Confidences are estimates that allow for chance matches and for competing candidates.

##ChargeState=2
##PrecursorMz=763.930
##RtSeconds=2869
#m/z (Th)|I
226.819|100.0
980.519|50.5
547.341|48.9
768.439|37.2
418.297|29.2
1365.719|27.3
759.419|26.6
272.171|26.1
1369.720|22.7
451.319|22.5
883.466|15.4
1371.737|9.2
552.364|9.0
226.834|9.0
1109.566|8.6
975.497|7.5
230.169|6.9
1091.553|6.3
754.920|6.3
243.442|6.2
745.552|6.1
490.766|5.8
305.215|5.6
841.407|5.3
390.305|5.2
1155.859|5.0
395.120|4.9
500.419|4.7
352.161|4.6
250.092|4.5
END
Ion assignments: y1 (451.319); y2 (552.364); y4 (768.439); y5 (883.466); y6 (980.519); y6++ (490.766); y7 (1109.566); b1 (418.297); b2 (547.341); b4 (759.419); b6 (975.497); y7-H2O (1091.553); a1 (390.305); precursor-H2O++ (754.920); whole tag (305.215)
Matches:
#1 (tmtpro)-LEPN(deam)SETK(tmtpro) - 99%
PTMs: a TMTpro tag on the N-terminus, deamidation on N4 and a TMTpro tag on K8; Elemental formula: C54[13C]14H113N11[15N]4O23; Calculated monoisotopic mass: 1525.8485 Da; Explained intensity: 54%; Bonds covered: 6 of 7; Protein match: Chaperone protein HtpG (htpG, P61184); Location: 66-73

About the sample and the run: The protease used was trypsin. The mass spectrometer used for acquisition was Orbitrap Fusion Lumos.